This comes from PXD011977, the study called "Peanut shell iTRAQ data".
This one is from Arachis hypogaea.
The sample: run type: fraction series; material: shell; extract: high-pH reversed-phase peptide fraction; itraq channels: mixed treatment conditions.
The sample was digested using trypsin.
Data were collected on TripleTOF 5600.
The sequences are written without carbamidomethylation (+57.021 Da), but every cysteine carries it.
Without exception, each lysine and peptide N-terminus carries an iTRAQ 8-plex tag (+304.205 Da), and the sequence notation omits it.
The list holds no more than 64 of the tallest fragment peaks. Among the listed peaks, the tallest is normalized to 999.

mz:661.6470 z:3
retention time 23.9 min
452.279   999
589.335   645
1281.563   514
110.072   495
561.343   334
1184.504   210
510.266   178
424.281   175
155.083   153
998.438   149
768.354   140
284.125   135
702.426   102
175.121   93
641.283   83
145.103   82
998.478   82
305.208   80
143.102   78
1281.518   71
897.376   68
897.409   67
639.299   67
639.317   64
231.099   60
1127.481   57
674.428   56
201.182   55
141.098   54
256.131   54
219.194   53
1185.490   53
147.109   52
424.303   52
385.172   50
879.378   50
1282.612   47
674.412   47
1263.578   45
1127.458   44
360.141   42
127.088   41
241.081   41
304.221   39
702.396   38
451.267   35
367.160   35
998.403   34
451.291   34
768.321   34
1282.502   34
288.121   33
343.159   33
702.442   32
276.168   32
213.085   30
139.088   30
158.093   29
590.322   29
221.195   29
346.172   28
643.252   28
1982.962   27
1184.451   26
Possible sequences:
1. FHLPGETEEEFSTR (confidence 99%)
Monoisotopic mass: 1981.9688 Da; Share of listed intensity explained: 75%; Cleavages seen: 12 of 13; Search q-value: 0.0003; Protein: Uncharacterized protein (Ahy_A03g016212, A0A445E2J6); Residues: 239-252; Measured neutral mass: 1981.919 Da; Order not fixed by the main ion series: F11-S12
Fragment assignments:
y1: 175.121
y2: 276.168
y4: 510.266
y5: 639.317
y6: 768.354
y7: 897.409
y8: 998.438
y9: 1127.481
y10: 1184.504
y11: 1281.563
y11^2: 641.283
b1: 452.279
b2: 589.335
b3: 702.426
y1-17: 158.093
y3-17: 346.172
y7-18: 879.378
a1: 424.281
a2: 561.343
a3: 674.428
PG-28 internal: 127.088
PG internal: 155.083
ET-18 internal: 213.085
ET internal: 231.099
PGE internal: 284.125
GET internal: 288.121
ETE internal: 360.141
PGET internal: 385.172
imm(H): 110.072